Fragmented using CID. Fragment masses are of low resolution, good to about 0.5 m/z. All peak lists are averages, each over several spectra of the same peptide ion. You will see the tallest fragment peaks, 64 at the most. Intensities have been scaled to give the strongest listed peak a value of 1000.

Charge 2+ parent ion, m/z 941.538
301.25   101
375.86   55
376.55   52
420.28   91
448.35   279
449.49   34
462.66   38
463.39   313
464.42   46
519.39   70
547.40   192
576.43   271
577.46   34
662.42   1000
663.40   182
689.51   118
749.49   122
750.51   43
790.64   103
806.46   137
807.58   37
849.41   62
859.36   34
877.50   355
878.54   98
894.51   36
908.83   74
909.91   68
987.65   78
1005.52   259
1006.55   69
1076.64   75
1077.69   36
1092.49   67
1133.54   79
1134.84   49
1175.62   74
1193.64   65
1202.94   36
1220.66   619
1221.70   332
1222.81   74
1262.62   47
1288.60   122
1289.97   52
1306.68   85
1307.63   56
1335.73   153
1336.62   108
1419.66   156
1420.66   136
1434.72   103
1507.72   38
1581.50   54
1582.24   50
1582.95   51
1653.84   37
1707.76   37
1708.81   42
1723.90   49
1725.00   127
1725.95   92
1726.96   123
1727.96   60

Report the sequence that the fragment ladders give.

The 2+ precursor at m/z 941.538 corresponds to a neutral mass of 1881.061 Da.

Starting from water plus a proton (19.018), the y series reads from the C-terminus:
y2 463.39: +444.37 = a gap that fits K(+229.16) + S (order open)
y3 576.43: +113.04 = L/I
y4 689.51: +113.08 = L/I
y5 790.64: +101.13 = T
y? 1076.64: +286.00 = unidentified residues
y? 1220.66: +144.02 = a gap that fits G + S (order open)
y? 1335.73: +115.07 = D
y? 1434.72: +98.99 = V
What remains between the final y ion and the whole peptide (MH+)? 447.35 = a gap that fits A + F, or A + M(+15.99), or C + D, or M + S, after taking off the terminal +229.16 (order open)

b-ion series, N-terminus onward, starting at 1.007 (a proton):
b1 301.25: +300.24 = A with the terminal +229.16
b2 448.35: +147.10 = F
b3 547.40: +99.05 = V
b4 662.42: +115.02 = D
b5 749.49: +87.07 = S
b6 806.46: +56.97 = G
b8 1005.52: +199.06 = a gap that fits A + Q (order open)
b9 1092.49: +86.97 = S
b10 1193.64: +101.15 = T
b11 1306.68: +113.04 = L/I
b12 1419.66: +112.98 = L/I
Going from the last b ion to the whole peptide (MH+ minus water): 444.40 = a gap that fits K(+229.16) + S (order open)

Combined: (+229.16)-AFVDSG<199.06>STLL<444.37>. These steps give only the mass of each gap. Mass does not tell L from I, so L stands for either.

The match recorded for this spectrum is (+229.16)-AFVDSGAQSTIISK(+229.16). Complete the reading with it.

AQ accounts for the 199.06 gap (calc. 199.096).
SK(+229.16) accounts for the 444.37 gap (calc. 444.290).
Whole peptide: calculated 1881.061 Da, measured 1881.061.

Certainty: 0.99
Assignments: {"b1": 301.25, "a2": 420.28, "b2": 448.35, "b2 M+1": 449.49, "y2": 463.39, "y2 M+1": 464.42, "a3": 519.39, "b3": 547.40, "y3": 576.43, "y3 M+1": 577.46, "b4": 662.42, "b4 M+1": 663.40, "y4": 689.51, "b5": 749.49, "b5 M+1": 750.51, "y5": 790.64, "b6": 806.46, "b6 M+1": 807.58, "a7": 849.41, "b7 or y6": 877.50, "b8": 1005.52, "b8 M+1": 1006.55, "y8": 1076.64, "y8 M+1": 1077.69, "b9": 1092.49, "b10-H2O": 1175.62, "b10": 1193.64, "y10": 1220.66, "y10 M+1": 1221.70, "b11-H2O": 1288.60, "b11": 1306.68, "b11 M+1": 1307.63, "y11": 1335.73, "y11 M+1": 1336.62, "b12": 1419.66, "b12 M+1": 1420.66, "y12": 1434.72}